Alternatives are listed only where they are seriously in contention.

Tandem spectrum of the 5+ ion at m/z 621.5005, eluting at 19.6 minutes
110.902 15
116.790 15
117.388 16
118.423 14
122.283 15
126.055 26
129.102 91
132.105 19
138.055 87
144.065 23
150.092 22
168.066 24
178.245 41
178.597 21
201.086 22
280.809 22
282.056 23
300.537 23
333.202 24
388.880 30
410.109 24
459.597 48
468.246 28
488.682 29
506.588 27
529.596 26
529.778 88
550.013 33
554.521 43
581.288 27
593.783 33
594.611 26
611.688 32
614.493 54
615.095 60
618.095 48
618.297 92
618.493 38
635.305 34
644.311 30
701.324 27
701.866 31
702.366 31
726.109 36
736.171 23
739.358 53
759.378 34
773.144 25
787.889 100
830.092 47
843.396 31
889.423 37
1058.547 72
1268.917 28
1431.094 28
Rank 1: SDKETEAKPEATNQGDESKPAAEANKTEK
How sure: 90%
Modified residues: none
Elemental formula: C126H207N37O54
Theoretical neutral mass: 3102.4589 Da
Matched intensity: 44%
Cleavages seen: 8 of 28
Order not fixed by the main ion series: S1-K8, P9-A11, E17-K19, P20-K29
Ions assigned: 1058.547 -> y10, 529.778 -> y10 2+, 701.866 -> y13 2+, 468.246 -> y13 3+, 759.378 -> y14 2+, 506.588 -> y14 3+, 787.889 -> y15 2+, 889.423 -> b8, 593.783 -> b11 2+, 644.311 -> b12 2+, 701.324 -> b13 2+, 129.102 -> y1-H2O, 843.396 -> y16-NH3 2+, 635.305 -> b12-H2O 2+, 618.095 -> parent-NH3 5+, 618.297 -> parent-NH3 5+ 13C, 618.493 -> parent-NH3 5+ 13C2, 702.366 -> y13 2+ 13C

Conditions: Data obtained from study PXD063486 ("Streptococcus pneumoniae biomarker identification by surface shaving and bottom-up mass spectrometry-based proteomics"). The biological source of the sample is Streptococcus pneumoniae. Cells grown 18 h on Columbia blood agar, washed in PBS, immobilised in LPI flow cells, surface-shaved with trypsin 20 min, overnight digestion, desalted; nanoLC C18, 90 min gradient, Orbitrap DDA HCD, label-free quantification. Experimental condition: strain: CCUG 17113; material: intact cells (surface-shaved peptides); medium: Columbia agar with 5% horse blood; time: 18 h (stationary phase); extract: trypsin surface shaving; method: Orbitrap Fusion Lumos, DDA. Proteins were cut into peptides with trypsin.